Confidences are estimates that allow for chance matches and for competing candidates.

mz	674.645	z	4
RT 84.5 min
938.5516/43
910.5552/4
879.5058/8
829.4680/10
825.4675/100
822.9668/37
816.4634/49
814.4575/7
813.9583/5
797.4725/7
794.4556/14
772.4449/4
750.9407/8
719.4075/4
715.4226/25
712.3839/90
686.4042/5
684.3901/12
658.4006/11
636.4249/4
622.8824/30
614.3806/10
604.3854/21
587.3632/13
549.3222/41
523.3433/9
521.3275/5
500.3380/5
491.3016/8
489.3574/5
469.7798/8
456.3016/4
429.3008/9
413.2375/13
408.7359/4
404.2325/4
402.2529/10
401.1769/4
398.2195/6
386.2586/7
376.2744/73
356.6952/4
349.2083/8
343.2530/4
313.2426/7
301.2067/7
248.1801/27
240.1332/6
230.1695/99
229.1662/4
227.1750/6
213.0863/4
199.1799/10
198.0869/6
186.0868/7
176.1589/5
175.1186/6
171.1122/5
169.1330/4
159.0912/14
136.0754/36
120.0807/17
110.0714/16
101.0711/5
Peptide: [TMT6plex]-ATFYLLIGSANAAK[TMT6plex]PDLDK[TMT6plex]
Probability correct: 0.99
Competing matches: none in contention
Molecular formula: C116[13C]12H206N25[15N]3O34
Theoretical neutral mass: 2694.5565 Da
Share of listed intensity explained: 81%
Backbone bonds with an ion: 18 of 18
Precursor neutral mass: 2694.551 Da
Annotation: Imm-F (120.0807); Imm-Y (136.0754); internal IG (171.1122); internal AN (186.0868); internal LL-CO (199.1799); internal PD (213.0863); internal LL (227.1750); tag ion (230.1695); b1 (301.2067); y1 (376.2744); b2 (402.2529); y5(2+) (408.7359); internal AK[TMT6plex] (429.3008); y2 (491.3016); internal AAK[TMT6plex] (500.3380); a3 (521.3275); b3 (549.3222); y6(2+) (587.3632); y3 (604.3854); internal NAAK[TMT6plex] (614.3806); y7(2+) (622.8824); y8(2+) (658.4006); a4 (684.3901); b4 (712.3839); y9(2+) (715.4226); y4 (719.4075); y10(2+) (750.9407); y11(2+) (794.4556); a5 (797.4725); y12-H2O(2+) (813.9583); y12-NH3(2+) (814.4575); y5 (816.4634); y12(2+) (822.9668); b5 (825.4675); y13(2+) (879.5058); a6 (910.5552); b6 (938.5516)

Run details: Biological source: Mus musculus. Digestion was done with trypsin. For these measurements the instrument was Q Exactive Plus and fragmentation was done by HCD.